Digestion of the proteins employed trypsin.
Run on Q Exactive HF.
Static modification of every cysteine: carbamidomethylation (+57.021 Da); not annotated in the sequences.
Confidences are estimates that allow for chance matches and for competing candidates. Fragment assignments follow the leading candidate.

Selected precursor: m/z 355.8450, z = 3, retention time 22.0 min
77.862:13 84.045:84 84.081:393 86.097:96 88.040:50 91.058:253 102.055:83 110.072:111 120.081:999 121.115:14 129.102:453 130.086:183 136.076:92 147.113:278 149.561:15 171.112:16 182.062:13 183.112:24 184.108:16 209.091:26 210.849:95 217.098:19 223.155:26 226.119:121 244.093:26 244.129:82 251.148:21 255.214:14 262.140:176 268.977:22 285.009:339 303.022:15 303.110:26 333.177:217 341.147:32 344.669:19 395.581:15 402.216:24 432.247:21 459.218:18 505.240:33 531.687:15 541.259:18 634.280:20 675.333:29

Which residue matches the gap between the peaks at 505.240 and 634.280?
Observed 129.040, residue mass 129.043, matched to glutamate (E).

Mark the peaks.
{"84.045": "immonium E-18", "84.081": "immonium K-17", "88.040": "immonium D", "102.055": "immonium E", "120.081": "immonium F", "129.102": "y1-18", "130.086": "y1-17", "147.113": "y1", "171.112": "int(VA)", "244.093": "int(NE)", "244.129": "y2-18", "262.140": "y2", "333.177": "y3", "402.216": "y7^2", "432.247": "y4", "505.240": "b4", "634.280": "b5", "675.333": "y6"}

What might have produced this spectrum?
FDKNEVADK 99%

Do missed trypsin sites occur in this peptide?
The enzyme failed to cut after K3, giving a count of 1.

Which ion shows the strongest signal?
m/z 120.081 is immonium F: the immonium ion of phenylalanine.

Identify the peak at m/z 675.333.
The m/z 675.333 peak is y6, meaning the last 6 residues (NEVADK), charge 1+.

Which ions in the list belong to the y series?
y1, y2, y3, y4, y6 and y7.